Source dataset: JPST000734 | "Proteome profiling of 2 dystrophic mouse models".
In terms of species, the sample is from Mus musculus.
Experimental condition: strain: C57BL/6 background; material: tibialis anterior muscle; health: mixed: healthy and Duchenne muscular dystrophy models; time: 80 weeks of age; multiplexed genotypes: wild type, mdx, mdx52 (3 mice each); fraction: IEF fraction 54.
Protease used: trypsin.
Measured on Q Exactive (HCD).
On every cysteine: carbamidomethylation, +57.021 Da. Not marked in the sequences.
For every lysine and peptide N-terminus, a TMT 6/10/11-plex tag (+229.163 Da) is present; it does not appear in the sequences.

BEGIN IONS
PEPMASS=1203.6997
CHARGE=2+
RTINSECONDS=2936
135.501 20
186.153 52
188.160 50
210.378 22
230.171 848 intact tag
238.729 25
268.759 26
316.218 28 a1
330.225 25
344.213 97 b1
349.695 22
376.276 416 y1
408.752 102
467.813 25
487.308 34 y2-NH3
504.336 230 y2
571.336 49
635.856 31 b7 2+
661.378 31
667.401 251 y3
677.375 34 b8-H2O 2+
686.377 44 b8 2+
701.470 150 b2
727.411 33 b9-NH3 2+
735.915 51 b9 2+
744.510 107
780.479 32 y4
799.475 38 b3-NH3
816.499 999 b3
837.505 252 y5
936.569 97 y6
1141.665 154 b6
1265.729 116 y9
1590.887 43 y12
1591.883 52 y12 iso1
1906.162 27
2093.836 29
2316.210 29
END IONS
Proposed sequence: NKDPLN[Deamidated]ETVVGLYQK
Probability: 0.98
Monoisotopic mass: 2405.3775 Da
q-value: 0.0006
Neutral mass: 2405.385 Da
Order not fixed by the main ion series: P4-N6